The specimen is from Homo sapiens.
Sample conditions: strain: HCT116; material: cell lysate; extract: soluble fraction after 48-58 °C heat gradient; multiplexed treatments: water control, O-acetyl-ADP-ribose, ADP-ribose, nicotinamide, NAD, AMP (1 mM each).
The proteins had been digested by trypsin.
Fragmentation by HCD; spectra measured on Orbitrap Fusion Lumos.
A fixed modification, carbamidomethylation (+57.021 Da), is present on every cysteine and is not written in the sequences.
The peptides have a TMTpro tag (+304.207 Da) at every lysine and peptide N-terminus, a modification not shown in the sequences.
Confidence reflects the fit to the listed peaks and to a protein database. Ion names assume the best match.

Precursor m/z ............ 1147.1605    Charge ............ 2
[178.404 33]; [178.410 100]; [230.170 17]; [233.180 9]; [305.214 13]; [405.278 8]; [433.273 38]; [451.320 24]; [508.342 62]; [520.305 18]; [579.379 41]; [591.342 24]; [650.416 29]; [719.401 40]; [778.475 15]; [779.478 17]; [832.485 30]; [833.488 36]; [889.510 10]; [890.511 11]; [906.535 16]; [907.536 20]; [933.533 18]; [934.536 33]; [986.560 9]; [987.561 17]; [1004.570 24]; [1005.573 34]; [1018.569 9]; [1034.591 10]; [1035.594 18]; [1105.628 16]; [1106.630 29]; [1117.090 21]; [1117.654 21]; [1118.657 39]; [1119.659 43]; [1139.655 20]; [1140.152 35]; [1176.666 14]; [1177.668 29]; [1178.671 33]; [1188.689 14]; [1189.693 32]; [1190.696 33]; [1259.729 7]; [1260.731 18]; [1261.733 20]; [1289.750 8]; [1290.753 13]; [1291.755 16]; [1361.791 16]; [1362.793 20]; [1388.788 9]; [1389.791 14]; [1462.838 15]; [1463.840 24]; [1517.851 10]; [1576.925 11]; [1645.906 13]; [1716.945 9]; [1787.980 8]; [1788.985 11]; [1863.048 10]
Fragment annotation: 451.320 (y1 +K), 508.342 (y2 +G), 579.379 (y3 +A), 650.416 (y4 +A), 778.475 (y5 +Q), 906.535 (y6 +Q), 1034.591 (y7 +Q), 1105.628 (y8 +A), 1176.666 (y9 +A), 1289.750 (y10 +L), 433.273 (b1 +Q), 520.305 (b2 +S), 591.342 (b3 +A), 719.401 (b4 +Q), 832.485 (b5 +L), 933.533 (b6 +T), 1004.570 (b7 +A), 1117.654 (b8 +L), 1188.689 (b9 +A), 1259.729 (b10 +A), 889.510 (y6-NH3), 986.560 (b7-H2O), 405.278 (a1), 305.214 (intact tag), 890.511 (y6-NH3 iso1), 1290.753 (y10 iso1), 1291.755 (y10 iso2)
Sequence: QSAQLTALAAQQQAAGK - 0.99
Modified residues: only the fixed ones
Calculated mass: 2292.3047 Da
Precursor error: +0.8 ppm
Share of listed intensity explained: 39%
Bond coverage: 16 of 16
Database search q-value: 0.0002